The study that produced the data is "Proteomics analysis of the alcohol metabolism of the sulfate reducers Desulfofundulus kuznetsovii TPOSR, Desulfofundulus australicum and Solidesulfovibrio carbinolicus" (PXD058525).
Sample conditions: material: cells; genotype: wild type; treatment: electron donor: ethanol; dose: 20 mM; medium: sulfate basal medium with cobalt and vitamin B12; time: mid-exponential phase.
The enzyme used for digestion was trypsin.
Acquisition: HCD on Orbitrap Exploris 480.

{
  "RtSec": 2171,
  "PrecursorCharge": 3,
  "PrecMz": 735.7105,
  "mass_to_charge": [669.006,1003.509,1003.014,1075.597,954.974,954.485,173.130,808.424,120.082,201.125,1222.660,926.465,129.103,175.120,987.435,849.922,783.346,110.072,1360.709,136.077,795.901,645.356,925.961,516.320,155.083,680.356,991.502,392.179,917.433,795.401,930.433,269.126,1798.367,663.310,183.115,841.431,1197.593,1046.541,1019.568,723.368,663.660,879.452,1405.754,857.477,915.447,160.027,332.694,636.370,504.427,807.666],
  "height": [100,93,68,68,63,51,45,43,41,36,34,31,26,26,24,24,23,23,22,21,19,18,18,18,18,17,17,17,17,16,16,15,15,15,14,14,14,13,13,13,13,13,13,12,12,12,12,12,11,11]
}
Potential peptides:
1. ISPGNFTEHFGPIYEEVLR (99%)
Mods: none; Formula: C102H149N25O30; Precursor mass error: +8.8 ppm; Share of listed intensity explained: 65%; Bonds covered: 11 of 18; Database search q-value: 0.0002; Precursor neutral mass: 2204.110 Da; Stretches of unproven order: I1-S2, N5-F6, T7-E8, G11-I13, E16-L18
What each peak is:
  175.120 y1
  516.320 y4
  645.356 y5
  808.424 y6
  1075.597 y9
  1222.660 y10
  680.356 y11²⁺
  795.401 y13²⁺
  925.961 y15²⁺
  954.485 y16²⁺
  1003.014 y17²⁺
  669.006 y17³⁺
  201.125 b2
  917.433 y15-NH3²⁺
  183.115 b2-H2O
  173.130 a2
  155.083 internal PG
  269.126 internal PGN
  110.072 Imm-H
  120.082 Imm-F
  136.077 Imm-Y
  795.901 y13²⁺ 13C
  926.465 y15²⁺ 13C
  1003.509 y17²⁺ 13C